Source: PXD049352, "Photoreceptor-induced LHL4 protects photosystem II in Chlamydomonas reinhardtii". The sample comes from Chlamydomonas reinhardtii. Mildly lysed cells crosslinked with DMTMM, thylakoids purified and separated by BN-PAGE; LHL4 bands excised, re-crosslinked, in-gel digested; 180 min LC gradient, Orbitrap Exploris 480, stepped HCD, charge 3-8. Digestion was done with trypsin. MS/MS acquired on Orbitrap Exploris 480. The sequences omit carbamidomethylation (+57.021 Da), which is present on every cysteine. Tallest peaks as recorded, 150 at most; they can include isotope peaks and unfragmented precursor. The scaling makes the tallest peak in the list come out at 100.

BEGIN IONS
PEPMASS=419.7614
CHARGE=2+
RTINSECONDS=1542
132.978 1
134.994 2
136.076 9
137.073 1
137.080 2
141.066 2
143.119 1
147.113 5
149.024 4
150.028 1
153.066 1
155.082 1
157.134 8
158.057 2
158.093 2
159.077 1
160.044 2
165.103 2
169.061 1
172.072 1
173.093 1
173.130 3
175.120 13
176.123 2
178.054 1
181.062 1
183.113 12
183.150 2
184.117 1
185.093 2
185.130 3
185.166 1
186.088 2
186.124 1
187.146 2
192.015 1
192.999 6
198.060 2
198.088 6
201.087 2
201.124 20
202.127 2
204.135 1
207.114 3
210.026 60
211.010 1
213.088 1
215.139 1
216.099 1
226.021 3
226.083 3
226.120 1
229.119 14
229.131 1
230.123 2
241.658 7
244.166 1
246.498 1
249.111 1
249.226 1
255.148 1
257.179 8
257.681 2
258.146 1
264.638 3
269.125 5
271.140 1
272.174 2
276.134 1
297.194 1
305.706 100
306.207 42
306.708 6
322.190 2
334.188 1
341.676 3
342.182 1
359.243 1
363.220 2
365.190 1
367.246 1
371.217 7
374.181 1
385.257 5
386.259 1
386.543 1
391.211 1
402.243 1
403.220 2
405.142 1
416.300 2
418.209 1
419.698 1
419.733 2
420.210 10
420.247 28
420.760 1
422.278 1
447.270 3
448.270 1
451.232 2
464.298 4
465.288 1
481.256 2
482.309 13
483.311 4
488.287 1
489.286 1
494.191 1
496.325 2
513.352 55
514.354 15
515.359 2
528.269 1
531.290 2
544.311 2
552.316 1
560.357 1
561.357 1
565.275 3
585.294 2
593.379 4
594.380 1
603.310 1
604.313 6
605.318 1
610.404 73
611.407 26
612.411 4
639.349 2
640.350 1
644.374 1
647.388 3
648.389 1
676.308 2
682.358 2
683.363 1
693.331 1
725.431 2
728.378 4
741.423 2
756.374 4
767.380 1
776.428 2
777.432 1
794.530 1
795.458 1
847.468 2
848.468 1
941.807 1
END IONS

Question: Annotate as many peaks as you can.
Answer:
y1-NH3+ 158.093
y1+ 175.120
y1+ M+1 176.123
a2+ 201.124
a2+ M+1 202.127
b2+ 229.119
b2+ M+1 230.123
y4++ 241.658
y2-NH3+ 255.148
y2+ 272.174
y5-NH3++ 297.194
y5++ 305.706
y5++ M+1 306.207
y5++ M+2 306.708
y6++ 363.220
y3-H2O+ 367.246
y3+ 385.257
y3+ M+1 386.259
y4-H2O+ 464.298
y4-NH3+ 465.288
y4+ 482.309
y4+ M+1 483.311
y5-NH3+ 593.379
y5-NH3+ M+1 594.380
y5+ 610.404
y5+ M+1 611.407
y5+ M+2 612.411
y6+ 725.431

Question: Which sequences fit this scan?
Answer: LDKPIPR - 0.95

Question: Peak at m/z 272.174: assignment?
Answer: The peak at m/z 272.174 is assigned to y2+, which represents the last 2 residues (PR), charge 1+.

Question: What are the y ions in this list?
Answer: y1, y2, y3, y4, y5 and y6.